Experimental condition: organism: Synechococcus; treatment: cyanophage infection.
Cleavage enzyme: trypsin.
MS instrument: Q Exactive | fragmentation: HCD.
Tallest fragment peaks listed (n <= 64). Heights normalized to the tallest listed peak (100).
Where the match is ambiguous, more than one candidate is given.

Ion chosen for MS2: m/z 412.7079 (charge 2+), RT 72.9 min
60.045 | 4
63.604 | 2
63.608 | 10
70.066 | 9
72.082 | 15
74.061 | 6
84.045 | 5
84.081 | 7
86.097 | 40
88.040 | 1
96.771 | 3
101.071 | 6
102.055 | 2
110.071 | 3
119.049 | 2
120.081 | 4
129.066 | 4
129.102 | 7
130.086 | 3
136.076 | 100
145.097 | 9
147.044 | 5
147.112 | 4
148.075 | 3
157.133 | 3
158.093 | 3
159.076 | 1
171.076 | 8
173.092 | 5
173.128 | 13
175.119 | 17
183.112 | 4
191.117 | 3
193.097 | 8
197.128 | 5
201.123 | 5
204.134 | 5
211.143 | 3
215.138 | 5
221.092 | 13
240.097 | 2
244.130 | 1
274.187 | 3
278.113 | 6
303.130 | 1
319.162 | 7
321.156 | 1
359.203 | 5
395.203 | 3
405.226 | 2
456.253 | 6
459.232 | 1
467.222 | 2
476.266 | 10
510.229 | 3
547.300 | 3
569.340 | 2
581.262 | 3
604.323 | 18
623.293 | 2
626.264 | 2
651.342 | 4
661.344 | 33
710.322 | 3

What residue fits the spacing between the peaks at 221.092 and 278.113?
For a gap of 57.021, the match is glycine (G), with residue mass 57.021.

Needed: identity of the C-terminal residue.
Arginine (R).

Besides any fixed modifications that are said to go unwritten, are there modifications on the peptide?
None to report.

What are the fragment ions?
[(72.082, "Imm-V"), (101.071, "internal GA-CO"), (129.066, "internal GA"), (136.076, "Imm-Y"), (158.093, "y1-NH3"), (175.119, "y1"), (193.097, "a2"), (221.092, "b2"), (274.187, "y2"), (278.113, "b3"), (405.226, "y3"), (476.266, "y4"), (547.300, "y5"), (604.323, "y6"), (661.344, "y7")]

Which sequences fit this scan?
YGGAAMVR (99%)

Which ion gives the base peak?
m/z 136.076 represents Imm-Y, namely the immonium ion of tyrosine.

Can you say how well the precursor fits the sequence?
Against the calculated m/z of 412.7078, the error is +0.2 ppm.

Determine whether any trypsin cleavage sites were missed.
Count: 0.